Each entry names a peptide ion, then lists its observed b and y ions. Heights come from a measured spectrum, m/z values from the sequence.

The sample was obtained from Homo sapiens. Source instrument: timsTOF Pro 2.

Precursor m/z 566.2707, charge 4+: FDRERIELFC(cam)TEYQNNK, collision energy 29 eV
1366.657 <18%> "b10+"
944.438 <28%> "b14++"
922.436 <28%> "y14++"
896.411 <23%> "y7+"
798.877 <51%> "b12++"
795.363 <42%> "y6+"
734.356 <59%> "b11++"
683.832 <87%> "b10++"
666.321 <100%> "y5+"
603.817 <61%> "b9++"
602.259 <62%> "y9++"
530.283 <99%> "b8++"
503.257 <43%> "y4+"
473.741 <50%> "b7++"
419.204 <35%> "b3+"
375.199 <48%> "y3+"

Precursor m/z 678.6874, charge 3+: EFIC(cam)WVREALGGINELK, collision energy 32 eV
1043.573 <42%> "y10+"
953.006 <72%> "y16++"
879.472 <52%> "y15++"
843.493 <72%> "y8+"
822.930 <81%> "y14++"
742.915 <70%> "y13++"
730.409 <76%> "y7+"
673.388 <62%> "y6+"
652.826 <56%> "b10++"
649.875 <48%> "y12++"
600.341 <64%> "y11++"
560.766 <100%> "b8++"
496.245 <8%> "b7++"
390.202 <54%> "b3+"
277.118 <84%> "b2+"

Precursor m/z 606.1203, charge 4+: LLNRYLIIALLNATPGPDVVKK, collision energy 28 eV
1183.756 <18%> "b10+"
1070.672 <32%> "b9+"
999.635 <10%> "b8+"
940.546 <15%> "y9+"
886.551 <40%> "b7+"
840.514 <24%> "b15++"
839.499 <100%> "y8+"
773.467 <39%> "b6+"
768.461 <50%> "y15++"
742.446 <20%> "y7+"
711.919 <47%> "y14++"
685.424 <20%> "y6+"
676.401 <38%> "y13++"
619.859 <32%> "y12++"
592.382 <25%> "b10++"
563.317 <28%> "y11++"
500.321 <57%> "b8++"
497.319 <29%> "b4+"
443.779 <60%> "b7++"
387.237 <47%> "b6++"

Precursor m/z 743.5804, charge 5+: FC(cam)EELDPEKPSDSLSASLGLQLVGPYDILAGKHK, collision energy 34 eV
1447.605 <20%> "b12+"
1410.810 <22%> "y13+"
1297.726 <18%> "y12+"
1198.658 <7%> "y11+"
1152.539 <30%> "b21++"
1148.493 <16%> "b9+"
1141.636 <25%> "y10+"
1088.509 <30%> "b20++"
1044.584 <18%> "y9+"
1034.083 <13%> "y20++"
1031.967 <35%> "b19++"
1020.398 <19%> "b8+"
1003.457 <36%> "b18++"
990.568 <33%> "y19++"
955.049 <41%> "y18++"
946.915 <34%> "b17++"
911.533 <48%> "y17++"
903.399 <25%> "b16++"
881.520 <41%> "y8+"
867.880 <31%> "b15++"
854.991 <68%> "y16++"
826.480 <17%> "y15++"
824.364 <52%> "b14++"
794.303 <21%> "b6+"
769.938 <61%> "y14++"
767.822 <32%> "b13++"
766.493 <21%> "y7+"
724.306 <48%> "b12++"
705.909 <100%> "y13++"
679.276 <10%> "b5+"
653.409 <32%> "y6+"
649.367 <85%> "y12++"
623.276 <27%> "b10++"
599.833 <46%> "y11++"
571.322 <60%> "y10++"
566.192 <35%> "b4+"
540.325 <33%> "y5+"
469.288 <26%> "y4+"
437.149 <32%> "b3+"
412.267 <41%> "y3+"
308.106 <34%> "b2+"
284.172 <53%> "y2+"

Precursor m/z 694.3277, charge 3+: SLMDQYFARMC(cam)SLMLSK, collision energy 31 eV
1403.590 <35%> "b11+"
1196.595 <61%> "y10+"
969.457 <40%> "y8+"
940.930 <88%> "y15++"
875.410 <99%> "y14++"
817.896 <26%> "y13++"
753.867 <48%> "y12++"
672.335 <17%> "y11++"
622.284 <44%> "b10++"
347.229 <52%> "y3+"
234.145 <100%> "y2+"

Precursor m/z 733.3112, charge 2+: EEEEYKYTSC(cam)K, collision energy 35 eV
1078.487 <62%> "y8+"
949.445 <83%> "y7+"
808.336 <58%> "b6+"
658.286 <93%> "y5+"
394.175 <100%> "y3+"

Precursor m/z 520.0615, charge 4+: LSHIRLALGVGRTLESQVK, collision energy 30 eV
961.594 <23%> "b9+"
916.529 <34%> "b17++"
852.499 <42%> "b16++"
808.983 <37%> "b15++"
804.446 <28%> "y7+"
791.489 <25%> "b7+"
744.462 <27%> "b14++"
720.452 <33%> "b6+"
679.394 <12%> "y13++"
643.875 <100%> "y12++"
590.314 <19%> "y5+"
587.333 <72%> "y11++"
461.272 <24%> "y4+"
396.248 <52%> "b7++"
246.181 <4%> "y2+"

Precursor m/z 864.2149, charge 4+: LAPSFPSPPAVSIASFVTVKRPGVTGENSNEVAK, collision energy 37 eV
1377.743 <31%> "y27++"
1329.216 <26%> "y26++"
1095.579 <51%> "y21++"
1016.545 <64%> "y19++"
965.509 <36%> "b10+"
729.371 <97%> "y14++"
516.282 <54%> "b5+"
218.150 <100%> "y2+"

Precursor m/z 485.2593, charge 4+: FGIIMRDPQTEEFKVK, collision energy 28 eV
930.487 <15%> "b8+"
880.477 <75%> "y7+"
867.466 <47%> "y14++"
833.434 <81%> "b7+"
810.924 <100%> "y13++"
779.430 <97%> "y6+"
754.382 <47%> "y12++"
718.407 <71%> "b6+"
650.387 <85%> "y5+"
521.345 <91%> "y4+"